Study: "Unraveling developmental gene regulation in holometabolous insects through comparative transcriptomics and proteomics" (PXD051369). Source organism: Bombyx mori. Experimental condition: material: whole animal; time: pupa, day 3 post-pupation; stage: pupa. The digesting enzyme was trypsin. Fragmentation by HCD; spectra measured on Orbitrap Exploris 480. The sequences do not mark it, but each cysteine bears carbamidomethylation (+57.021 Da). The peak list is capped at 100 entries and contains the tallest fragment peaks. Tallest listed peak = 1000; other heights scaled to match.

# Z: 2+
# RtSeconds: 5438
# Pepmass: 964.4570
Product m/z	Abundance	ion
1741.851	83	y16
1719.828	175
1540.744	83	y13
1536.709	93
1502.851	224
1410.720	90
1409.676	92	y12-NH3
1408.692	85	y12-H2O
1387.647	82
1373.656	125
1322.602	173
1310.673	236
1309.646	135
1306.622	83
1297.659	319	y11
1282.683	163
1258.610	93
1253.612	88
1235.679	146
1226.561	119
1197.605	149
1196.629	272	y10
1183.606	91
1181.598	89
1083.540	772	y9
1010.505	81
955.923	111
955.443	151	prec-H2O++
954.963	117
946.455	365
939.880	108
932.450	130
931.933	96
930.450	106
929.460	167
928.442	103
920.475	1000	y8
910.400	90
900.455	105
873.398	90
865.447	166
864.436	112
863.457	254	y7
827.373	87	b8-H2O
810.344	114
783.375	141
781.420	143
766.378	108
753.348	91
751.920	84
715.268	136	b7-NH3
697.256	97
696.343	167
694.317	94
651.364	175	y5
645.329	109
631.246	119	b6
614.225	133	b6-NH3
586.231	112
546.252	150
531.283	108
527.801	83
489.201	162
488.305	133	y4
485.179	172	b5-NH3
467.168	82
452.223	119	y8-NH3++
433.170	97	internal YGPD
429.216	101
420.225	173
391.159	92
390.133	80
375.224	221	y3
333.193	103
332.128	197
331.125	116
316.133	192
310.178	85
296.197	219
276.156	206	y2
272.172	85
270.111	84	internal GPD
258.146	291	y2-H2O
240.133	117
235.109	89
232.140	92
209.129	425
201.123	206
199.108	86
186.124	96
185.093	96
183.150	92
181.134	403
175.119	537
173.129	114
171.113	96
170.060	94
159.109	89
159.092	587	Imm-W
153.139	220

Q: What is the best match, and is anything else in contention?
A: WGSGNETLYGPDYLVEK
Probability: 99%

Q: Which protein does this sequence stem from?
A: Carboxyl/cholinesterase 5AL (Bmcce-5al, D2KWC1), residues 127 to 143; the same sequence is also encoded elsewhere (other genes: 2).

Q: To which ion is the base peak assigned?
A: m/z 920.475 is labelled y8, which refers to the last 8 residues (GPDYLVEK), charge 1+.

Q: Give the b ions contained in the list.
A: b6.

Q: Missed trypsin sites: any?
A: None present.